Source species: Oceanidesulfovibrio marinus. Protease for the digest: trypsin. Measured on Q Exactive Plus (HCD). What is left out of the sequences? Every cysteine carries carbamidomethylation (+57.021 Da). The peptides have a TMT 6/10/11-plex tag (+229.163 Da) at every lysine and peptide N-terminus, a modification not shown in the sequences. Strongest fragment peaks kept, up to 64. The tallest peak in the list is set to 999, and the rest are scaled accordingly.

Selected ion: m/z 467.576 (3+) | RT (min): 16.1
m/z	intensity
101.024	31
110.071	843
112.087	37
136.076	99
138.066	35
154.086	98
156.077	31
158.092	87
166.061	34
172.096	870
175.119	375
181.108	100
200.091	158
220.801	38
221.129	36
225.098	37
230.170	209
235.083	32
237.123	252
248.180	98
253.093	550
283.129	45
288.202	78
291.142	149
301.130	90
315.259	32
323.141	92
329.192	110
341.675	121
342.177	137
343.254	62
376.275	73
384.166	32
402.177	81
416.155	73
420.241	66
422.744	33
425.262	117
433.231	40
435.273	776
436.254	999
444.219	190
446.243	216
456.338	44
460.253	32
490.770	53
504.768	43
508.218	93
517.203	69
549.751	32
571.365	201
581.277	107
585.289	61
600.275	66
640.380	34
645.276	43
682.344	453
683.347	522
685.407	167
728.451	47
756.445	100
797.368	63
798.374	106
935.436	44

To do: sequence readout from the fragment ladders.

For precursor m/z 467.576 and charge 3+: neutral mass 1399.706 Da.

y-ion series, C-terminus onward, starting at 19.018 (water plus a proton):
y1 175.119: +156.101 = R
y(n) 508.218: +333.099 = tentatively M(+15.99) + W, order unknown
y(n) 645.276: +137.058 = H
Mass difference, last y ion to MH+: 755.44 = unidentified residues

b series read N-terminus first; origin at a proton (1.007):
b1 343.254: +342.247 = L/I with the terminal +229.16
b2 456.338: +113.084 = L/I
b3 571.365: +115.027 = D
b4 685.407: +114.042 = N
b5 756.445: +71.038 = A

Sequence with mass gaps: LLDNAH{333.099}R. Mass does not tell L from I, so L stands for either.

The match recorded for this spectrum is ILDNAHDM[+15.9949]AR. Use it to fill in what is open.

- DM[+15.9949]A: calculated 333.099, observed 333.099
Whole peptide: calculated 1399.708 Da, measured 1399.706.

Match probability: 0.99
Explained peaks: y1 = 175.119 | y4 = 508.218 | y5 = 645.276 | y5²⁺ = 323.141 | b1 = 343.254 | b2 = 456.338 | b3 = 571.365 | b4 = 685.407 | b5 = 756.445 | b7²⁺ = 504.768 | y1-NH3 = 158.092 | y3-CH4SO = 329.192 | y4-CH4SO = 444.219 | y5-CH4SO = 581.277 | y5-CH4SO²⁺ = 291.142 | a1 = 315.259 | a5 = 728.451 | prec-CH4SO³⁺ = 446.243 | imm(H) = 110.071 | imm(R-NH3) = 112.087 | cleaved tag = 230.170